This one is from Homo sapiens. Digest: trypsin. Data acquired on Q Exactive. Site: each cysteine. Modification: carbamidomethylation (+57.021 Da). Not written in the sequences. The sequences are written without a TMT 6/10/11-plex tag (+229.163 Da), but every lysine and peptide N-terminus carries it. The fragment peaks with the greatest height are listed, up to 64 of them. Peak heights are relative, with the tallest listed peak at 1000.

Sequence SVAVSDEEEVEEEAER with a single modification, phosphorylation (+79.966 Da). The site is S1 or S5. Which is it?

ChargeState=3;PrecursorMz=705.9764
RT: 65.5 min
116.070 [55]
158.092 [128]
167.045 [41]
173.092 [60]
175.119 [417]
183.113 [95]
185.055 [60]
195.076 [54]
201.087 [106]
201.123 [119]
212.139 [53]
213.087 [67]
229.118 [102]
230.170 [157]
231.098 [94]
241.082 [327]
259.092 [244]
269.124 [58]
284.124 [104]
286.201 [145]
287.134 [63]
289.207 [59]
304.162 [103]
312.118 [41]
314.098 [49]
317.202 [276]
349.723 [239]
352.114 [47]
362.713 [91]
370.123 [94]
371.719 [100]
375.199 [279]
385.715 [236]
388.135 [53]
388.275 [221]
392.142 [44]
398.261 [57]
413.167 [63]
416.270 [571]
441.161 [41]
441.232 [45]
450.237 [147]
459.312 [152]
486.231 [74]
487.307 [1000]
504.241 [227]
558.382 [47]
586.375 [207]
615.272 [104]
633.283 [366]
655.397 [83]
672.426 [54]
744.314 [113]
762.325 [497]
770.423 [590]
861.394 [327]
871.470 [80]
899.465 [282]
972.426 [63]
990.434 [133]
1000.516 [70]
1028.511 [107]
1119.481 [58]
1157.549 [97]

The modification sits at S5, so the peptide is SVAVS[Phospho]DEEEVEEEAER. Placement on S5 fits b1 at 317.202, b2 at 416.270 and b3 at 487.307; placement on S1 does not.

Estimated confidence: secure, 99%
Marked peaks: {"158.092": "y1-NH3", "173.092": "int. EA-CO", "175.119": "y1", "201.087": "int. EA", "201.123": "int. EV-CO", "229.118": "int. EV", "230.170": "tag ion", "231.098": "int. EE-CO", "241.082": "int. EE-H2O", "259.092": "int. EE", "287.134": "y2-NH3", "289.207": "a1", "304.162": "y2", "317.202": "b1", "370.123": "int. EEE-H2O", "375.199": "y3", "388.135": "int. EEE", "388.275": "a2", "398.261": "b2-H2O", "416.270": "b2", "459.312": "a3", "486.231": "y4-H2O", "487.307": "b3", "504.241": "y4", "558.382": "a4", "586.375": "b4", "615.272": "y5-H2O", "633.283": "y5", "655.397": "b5-H3PO4", "744.314": "y6-H2O", "762.325": "y6", "770.423": "b6-H3PO4", "861.394": "y7", "899.465": "b7-H3PO4", "972.426": "y8-H2O", "990.434": "y8", "1028.511": "b8-H3PO4", "1119.481": "y9", "1157.549": "b9-H3PO4"}